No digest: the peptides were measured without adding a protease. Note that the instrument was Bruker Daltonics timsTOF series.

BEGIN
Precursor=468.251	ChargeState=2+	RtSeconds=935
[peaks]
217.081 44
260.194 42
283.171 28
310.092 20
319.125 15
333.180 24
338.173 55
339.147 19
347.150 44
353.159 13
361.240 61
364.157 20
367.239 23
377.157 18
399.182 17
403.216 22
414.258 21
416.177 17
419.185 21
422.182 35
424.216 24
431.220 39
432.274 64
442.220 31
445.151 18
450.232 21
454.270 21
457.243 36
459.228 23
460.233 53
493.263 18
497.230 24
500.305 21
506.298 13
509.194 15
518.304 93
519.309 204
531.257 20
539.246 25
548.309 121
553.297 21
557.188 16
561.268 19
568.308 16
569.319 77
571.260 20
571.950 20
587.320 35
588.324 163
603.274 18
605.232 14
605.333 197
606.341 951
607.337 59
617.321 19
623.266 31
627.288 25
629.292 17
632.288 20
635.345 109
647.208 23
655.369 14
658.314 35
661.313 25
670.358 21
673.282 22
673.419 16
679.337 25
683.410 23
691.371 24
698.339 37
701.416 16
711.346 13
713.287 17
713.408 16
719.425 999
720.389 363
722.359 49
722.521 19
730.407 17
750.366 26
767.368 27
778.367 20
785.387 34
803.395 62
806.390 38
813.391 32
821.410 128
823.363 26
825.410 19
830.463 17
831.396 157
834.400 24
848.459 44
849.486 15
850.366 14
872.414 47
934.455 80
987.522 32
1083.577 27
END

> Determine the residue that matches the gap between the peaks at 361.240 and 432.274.
Here the gap is 71.034, a match for alanine (A) with its residue mass of 71.037.

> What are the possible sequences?
SEISSATKL
Conf.: firm, 99%

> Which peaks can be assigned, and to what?
b2 217.081
y2 260.194
int(SSAT) 347.150
y3 361.240
b4-H2O 399.182
y4 432.274
y5 519.309
y6-H2O 588.324
y6 606.341
y6 isotope 607.337
y7-H2O 701.416
y7 719.425
y8-H2O 830.463
y8 848.459